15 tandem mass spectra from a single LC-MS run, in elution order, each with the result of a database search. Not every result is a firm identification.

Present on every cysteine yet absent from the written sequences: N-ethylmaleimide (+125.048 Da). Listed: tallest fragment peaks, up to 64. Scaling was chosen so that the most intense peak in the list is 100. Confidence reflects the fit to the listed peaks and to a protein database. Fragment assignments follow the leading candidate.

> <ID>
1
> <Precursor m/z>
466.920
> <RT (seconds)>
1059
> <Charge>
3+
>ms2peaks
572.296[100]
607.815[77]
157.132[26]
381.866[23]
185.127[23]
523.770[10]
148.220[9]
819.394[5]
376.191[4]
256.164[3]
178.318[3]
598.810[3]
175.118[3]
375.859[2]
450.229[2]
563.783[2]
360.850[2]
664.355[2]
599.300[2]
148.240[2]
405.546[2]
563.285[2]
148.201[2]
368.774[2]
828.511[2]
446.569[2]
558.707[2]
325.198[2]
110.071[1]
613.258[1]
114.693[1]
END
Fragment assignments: 175.12: y1 +R, 450.23: y4 +TSS, 819.39: y8, 523.77: y10^2 +AR, 572.30: y11^2 +P, 381.87: y11^3, 607.82: y12^2 +A, 405.55: y12^3, 664.36: y13^2 +L, 185.13: b2 +AL, 256.16: b3 +A, 563.29: y11-H2O^2, 563.78: y11-NH3^2, 598.81: y12-H2O^2, 599.30: y12-NH3^2, 157.13: a2, 325.20: int. PAR
Assignment: ALAPARPSGQTSSR (prob. 0.95)
Matched intensity: 89%; Cleavages seen: 7 of 13; Measured neutral mass: 1397.738 Da

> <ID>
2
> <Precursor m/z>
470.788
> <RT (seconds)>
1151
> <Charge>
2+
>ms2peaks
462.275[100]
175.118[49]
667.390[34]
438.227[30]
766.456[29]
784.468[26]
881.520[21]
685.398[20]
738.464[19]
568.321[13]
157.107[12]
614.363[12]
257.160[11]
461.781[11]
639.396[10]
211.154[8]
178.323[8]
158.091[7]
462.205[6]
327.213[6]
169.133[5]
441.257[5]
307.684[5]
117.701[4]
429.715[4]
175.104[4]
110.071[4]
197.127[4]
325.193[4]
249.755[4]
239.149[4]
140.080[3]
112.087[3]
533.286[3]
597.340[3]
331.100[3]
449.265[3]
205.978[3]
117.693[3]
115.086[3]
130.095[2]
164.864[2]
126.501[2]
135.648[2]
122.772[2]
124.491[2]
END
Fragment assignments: 175.12: y1 +R, 614.36: y6, 307.68: y6^2, 685.40: y7 +A, 784.47: y8 +V, 327.21: b3 +RVA, 568.32: b6 +PGS, 667.39: b7 +V, 766.46: b8 +V, 157.11: y1-H2O, 158.09: y1-NH3, 257.16: y2-NH3, 597.34: y6-NH3, 239.15: b2-NH3, 325.19: b7-H2O^2, 639.40: a7, 738.46: a8, 461.78: p-H2O^2, 462.28: p-NH3^2, 112.09: Imm-R-NH3
Assignment: RVAPGSVVR (prob. 0.95)
Matched intensity: 73%; Cleavages seen: 6 of 8; Measured neutral mass: 939.561 Da

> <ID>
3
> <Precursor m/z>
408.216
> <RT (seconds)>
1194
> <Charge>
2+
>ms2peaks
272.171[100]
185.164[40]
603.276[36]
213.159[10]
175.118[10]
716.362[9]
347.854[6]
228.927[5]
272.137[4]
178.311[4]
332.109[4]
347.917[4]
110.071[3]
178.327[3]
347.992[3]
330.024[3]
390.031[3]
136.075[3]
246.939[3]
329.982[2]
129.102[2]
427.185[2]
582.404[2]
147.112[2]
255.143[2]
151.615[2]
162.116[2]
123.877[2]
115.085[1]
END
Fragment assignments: 175.12: y1 +R, 272.17: y2 +P, 603.28: y5 +SED, 716.36: y6 +L, 213.16: b2 +VL, 255.14: y2-NH3, 185.16: a2, 332.11: int. SED
Assignment: VLSEDPR (prob. 0.45) / other (prob. 0.55)
Measured neutral mass: 814.417 Da

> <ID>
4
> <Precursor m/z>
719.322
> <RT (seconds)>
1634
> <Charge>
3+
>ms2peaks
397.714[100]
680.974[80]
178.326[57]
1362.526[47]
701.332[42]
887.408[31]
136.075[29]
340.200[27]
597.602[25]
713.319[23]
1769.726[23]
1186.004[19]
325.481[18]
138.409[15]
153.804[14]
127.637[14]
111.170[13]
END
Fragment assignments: 340.20: y6^2, 397.71: y7^2 +D, 1362.53: b14, 887.41: y18-NH3^2, 1769.73: b18-H2O, 713.32: p-H2O^3, 136.08: Imm-Y
Assignment: DSYGGGYGGGYGRDDRGPPPR (prob. 0.60) / other (prob. 0.40)
Measured neutral mass: 2154.944 Da

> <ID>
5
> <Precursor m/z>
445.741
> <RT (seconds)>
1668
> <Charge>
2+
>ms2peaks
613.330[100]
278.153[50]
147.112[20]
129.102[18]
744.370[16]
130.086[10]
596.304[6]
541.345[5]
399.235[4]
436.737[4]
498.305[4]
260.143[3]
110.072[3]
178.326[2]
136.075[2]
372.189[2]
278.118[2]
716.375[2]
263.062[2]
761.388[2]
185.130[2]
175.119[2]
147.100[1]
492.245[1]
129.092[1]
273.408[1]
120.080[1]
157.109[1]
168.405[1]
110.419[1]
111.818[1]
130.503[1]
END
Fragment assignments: 147.11: y1 +K, 278.15: y2 +M, 492.25: y4 +VD, 399.24: b3 +RLE, 498.31: b4 +V, 613.33: b5 +D, 744.37: b6 +M, 129.10: y1-H2O, 130.09: y1-NH3, 260.14: y2-H2O, 596.30: b5-NH3, 716.38: a6, 436.74: p-H2O^2
Assignment: RLEVDMK (prob. 0.50) / other (prob. 0.50)
Measured neutral mass: 889.467 Da

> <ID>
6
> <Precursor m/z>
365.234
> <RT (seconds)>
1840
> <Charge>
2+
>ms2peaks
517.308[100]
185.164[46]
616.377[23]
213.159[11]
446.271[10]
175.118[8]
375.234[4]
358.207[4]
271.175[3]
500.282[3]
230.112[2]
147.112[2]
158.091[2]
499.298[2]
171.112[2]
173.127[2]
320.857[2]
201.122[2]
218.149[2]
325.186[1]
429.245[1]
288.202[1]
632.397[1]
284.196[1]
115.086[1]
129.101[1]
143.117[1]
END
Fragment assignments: 175.12: y1 +R, 288.20: y2 +L, 375.23: y3 +S, 446.27: y4 +A, 517.31: y5 +A, 616.38: y6 +V, 213.16: b2 +IV, 284.20: b3 +A, 158.09: y1-NH3, 271.18: y2-NH3, 358.21: y3-NH3, 429.25: y4-NH3, 499.30: y5-H2O, 500.28: y5-NH3, 185.16: a2, 143.12: int. VA-CO, 171.11: int. VA, 173.13: int. SL-CO, 201.12: int. SL, 230.11: int. AAS
Assignment: IVAASLR (prob. 0.85) / LVAASLR (prob. 0.10)
The I/L forms fit the peaks equally well.
Matched intensity: 96%; Cleavages seen: 6 of 6; Measured neutral mass: 728.453 Da

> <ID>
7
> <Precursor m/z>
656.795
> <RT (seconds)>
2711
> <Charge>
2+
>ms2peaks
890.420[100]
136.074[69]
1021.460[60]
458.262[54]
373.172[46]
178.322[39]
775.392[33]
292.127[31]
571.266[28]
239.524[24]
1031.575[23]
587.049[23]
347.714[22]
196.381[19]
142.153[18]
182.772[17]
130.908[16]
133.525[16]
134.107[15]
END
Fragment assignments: 775.39: y7, 890.42: y8 +D, 1021.46: y9 +M, 292.13: b3 +GAY, 136.07: Imm-Y
Assignment: GAYMDGDEVLSR (prob. 0.90)
Matched intensity: 45%; Cleavages seen: 3 of 11; Measured neutral mass: 1311.575 Da

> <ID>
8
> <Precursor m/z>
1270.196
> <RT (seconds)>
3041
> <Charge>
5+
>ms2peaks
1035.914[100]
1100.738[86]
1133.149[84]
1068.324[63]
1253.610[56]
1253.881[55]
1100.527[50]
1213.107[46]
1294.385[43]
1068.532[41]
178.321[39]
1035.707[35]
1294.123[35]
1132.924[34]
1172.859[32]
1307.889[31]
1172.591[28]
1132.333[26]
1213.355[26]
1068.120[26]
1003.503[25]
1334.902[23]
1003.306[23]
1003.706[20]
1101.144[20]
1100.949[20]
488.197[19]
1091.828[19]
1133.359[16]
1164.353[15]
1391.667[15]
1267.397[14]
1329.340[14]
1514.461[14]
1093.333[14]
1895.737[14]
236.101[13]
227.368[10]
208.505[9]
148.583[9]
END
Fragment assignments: none made
Assignment: unknown
Measured neutral mass: 6345.944 Da

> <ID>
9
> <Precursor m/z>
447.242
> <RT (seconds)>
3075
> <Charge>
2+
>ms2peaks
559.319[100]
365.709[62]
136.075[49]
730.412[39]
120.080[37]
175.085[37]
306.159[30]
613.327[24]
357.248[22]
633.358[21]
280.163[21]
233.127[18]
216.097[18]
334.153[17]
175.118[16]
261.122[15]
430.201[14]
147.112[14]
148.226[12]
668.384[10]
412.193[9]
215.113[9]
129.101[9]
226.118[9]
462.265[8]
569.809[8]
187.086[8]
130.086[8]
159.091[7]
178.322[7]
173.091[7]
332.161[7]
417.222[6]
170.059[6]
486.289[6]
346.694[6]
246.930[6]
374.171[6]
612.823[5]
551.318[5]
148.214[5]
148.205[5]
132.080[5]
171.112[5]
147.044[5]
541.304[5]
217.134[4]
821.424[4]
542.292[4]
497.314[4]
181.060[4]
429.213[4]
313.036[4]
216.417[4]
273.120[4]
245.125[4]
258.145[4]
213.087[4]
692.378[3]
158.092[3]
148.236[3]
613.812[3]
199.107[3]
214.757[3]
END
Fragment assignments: 147.11: y1 +K, 357.25: y3 +PL, 486.29: y4 +E, 633.36: y5 +F, 730.41: y6 +P, 365.71: y6^2, 261.12: b2 +YP, 129.10: y1-H2O, 130.09: y1-NH3, 233.13: a2, 374.17: int. PFE, 120.08: Imm-F, 136.08: Imm-Y
Assignment: YPFEPLK (prob. 0.85) / other (prob. 0.15)
Matched intensity: 38%; Cleavages seen: 5 of 6; Measured neutral mass: 892.469 Da

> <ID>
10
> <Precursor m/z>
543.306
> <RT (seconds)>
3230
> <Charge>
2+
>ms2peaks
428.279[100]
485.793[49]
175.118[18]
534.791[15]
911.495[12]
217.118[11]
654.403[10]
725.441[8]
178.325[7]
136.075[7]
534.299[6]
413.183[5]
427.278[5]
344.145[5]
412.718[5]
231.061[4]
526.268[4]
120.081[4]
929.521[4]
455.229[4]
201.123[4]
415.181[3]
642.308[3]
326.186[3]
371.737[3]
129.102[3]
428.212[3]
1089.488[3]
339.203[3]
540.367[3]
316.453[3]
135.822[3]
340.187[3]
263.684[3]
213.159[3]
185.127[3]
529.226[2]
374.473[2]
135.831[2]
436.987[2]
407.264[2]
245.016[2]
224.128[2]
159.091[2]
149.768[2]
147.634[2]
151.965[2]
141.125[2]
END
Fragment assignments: 175.12: y1 +R, 371.74: y6^2, 428.28: y7^2 +L, 485.79: y8^2 +D, 231.06: b2 +DD, 344.15: b3 +L, 415.18: b4 +A, 529.23: b5 +N, 642.31: b6 +I, 911.50: b8 +LR, 427.28: y3-NH3, 654.40: y5-NH3, 725.44: y6-NH3, 534.30: p-H2O^2, 534.79: p-NH3^2, 185.13: int. LA
Assignment: DDLANILRR (prob. 0.95)
Matched intensity: 70%; Cleavages seen: 7 of 8; Measured neutral mass: 1084.597 Da

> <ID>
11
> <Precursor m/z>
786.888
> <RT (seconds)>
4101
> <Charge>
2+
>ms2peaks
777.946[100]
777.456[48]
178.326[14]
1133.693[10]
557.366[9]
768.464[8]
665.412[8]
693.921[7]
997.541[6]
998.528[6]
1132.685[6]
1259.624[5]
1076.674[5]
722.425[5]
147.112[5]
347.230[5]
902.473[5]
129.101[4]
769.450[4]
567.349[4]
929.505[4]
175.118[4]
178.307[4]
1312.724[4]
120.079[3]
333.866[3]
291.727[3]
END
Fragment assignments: none made
Assignment: no reliable match
Measured neutral mass: 1571.761 Da

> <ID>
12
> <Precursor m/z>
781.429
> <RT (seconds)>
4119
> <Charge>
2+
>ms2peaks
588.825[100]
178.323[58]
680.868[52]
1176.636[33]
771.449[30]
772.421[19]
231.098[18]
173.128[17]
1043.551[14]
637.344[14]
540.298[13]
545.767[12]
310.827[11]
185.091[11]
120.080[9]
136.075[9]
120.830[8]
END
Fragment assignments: none made
Assignment: none found
Measured neutral mass: 1560.843 Da

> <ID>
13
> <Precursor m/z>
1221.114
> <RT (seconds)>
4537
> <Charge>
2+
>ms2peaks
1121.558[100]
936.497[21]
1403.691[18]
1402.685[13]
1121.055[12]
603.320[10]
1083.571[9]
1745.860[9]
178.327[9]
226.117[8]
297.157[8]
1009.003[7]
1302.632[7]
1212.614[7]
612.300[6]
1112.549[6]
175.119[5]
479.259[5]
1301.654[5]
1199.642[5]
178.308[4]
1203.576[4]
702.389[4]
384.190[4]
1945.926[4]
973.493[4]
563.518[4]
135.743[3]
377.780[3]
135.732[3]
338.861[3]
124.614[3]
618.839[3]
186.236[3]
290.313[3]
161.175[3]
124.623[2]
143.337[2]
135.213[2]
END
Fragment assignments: 175.12: y1 +R, 603.32: y6, 702.39: y7 +V, 936.50: y9 +PH, 1083.57: y10 +F, 1301.65: y12 +SM, 1402.69: y13 +T, 1121.06: y21^2, 1112.55: y21-NH3^2, 479.26: b5-H2O, 1212.61: p-NH3^2, 297.16: int. PQA, 384.19: int. PQAS, 612.30: int. PQASID, 1403.69: y13+i
Assignment: TVPQASIDQVTSMFPHVSQAAAR (prob. 0.90)
Matched intensity: 40%; Cleavages seen: 8 of 22; Measured neutral mass: 2440.213 Da

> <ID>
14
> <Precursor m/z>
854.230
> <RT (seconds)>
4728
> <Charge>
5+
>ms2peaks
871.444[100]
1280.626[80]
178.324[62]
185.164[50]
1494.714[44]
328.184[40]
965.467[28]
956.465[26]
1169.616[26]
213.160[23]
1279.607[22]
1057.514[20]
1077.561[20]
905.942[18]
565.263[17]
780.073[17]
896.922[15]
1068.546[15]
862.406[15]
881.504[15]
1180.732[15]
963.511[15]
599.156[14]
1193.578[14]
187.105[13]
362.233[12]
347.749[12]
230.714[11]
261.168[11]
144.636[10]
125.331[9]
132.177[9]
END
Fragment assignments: 881.50: y8, 1077.56: y20^2, 1169.62: y22^2 +PS, 780.07: y22^3, 871.44: b16^2, 965.47: b18^2 +ST, 1057.51: b20^2 +PS, 1068.55: y20-H2O^2, 905.94: b17-H2O^2, 956.47: b18-H2O^2
Assignment: RLLTNEPFPHSSSSTSSTPSPTTLPFELDSTALSHIGQAR (prob. 0.60) / other (prob. 0.40)
Measured neutral mass: 4266.114 Da

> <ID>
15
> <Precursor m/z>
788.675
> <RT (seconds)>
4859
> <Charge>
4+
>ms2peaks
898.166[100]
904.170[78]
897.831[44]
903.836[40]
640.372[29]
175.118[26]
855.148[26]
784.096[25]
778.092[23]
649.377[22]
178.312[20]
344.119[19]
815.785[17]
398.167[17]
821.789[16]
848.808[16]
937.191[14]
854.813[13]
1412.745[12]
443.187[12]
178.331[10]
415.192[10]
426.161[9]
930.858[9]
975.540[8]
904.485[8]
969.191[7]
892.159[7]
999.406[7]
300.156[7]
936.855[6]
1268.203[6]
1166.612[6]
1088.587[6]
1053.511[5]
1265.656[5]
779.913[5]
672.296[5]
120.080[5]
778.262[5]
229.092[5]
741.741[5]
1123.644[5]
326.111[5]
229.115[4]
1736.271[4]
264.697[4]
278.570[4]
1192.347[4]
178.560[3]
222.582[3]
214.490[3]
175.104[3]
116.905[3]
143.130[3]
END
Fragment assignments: none made
Assignment: none found
Measured neutral mass: 3150.671 Da

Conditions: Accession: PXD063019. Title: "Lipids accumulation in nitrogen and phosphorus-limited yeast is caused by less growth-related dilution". Organisms in this study: Yarrowia lipolytica and Rhodotorula toruloides. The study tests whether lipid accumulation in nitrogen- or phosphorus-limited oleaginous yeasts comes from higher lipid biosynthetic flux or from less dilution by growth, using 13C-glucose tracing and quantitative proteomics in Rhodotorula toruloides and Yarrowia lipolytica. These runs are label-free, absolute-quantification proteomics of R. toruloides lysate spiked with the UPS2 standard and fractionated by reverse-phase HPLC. Sample conditions: strain: IFO0880; material: cells; method: label-free data-dependent acquisition, Orbitrap Fusion Lumos. The peptides result from digestion with trypsin. Fragmentation by HCD.